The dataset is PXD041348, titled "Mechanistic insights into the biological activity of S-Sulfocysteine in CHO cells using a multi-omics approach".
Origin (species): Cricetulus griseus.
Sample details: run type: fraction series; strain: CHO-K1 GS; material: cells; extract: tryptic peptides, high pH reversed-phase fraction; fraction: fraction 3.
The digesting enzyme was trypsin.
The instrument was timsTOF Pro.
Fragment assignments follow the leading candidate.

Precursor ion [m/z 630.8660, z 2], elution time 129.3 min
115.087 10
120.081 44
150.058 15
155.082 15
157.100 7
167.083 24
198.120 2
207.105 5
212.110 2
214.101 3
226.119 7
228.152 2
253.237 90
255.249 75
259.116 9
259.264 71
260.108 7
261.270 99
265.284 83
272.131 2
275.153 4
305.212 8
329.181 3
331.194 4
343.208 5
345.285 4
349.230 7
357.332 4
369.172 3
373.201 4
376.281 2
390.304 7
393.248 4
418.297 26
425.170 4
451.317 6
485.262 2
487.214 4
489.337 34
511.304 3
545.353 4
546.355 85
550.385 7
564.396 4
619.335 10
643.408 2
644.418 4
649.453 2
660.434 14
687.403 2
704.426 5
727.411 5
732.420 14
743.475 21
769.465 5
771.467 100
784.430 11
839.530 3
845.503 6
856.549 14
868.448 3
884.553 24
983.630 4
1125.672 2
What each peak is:
150.058 → y1
226.119 → int. AGP
260.108 → y2-H2O
305.212 → tag ion
390.304 → a1
418.297 → b1
489.337 → b2
546.355 → b3
643.408 → b4
743.475 → a5
771.467 → b5
884.553 → b6
983.630 → b7
Candidates, best first:
1) (+304.21)-LAGPQLVQM (prob. 99%)
Chemical formula: C50[13C]7H98N12[15N]2O15S; Monoisotopic mass: 1259.7232 Da; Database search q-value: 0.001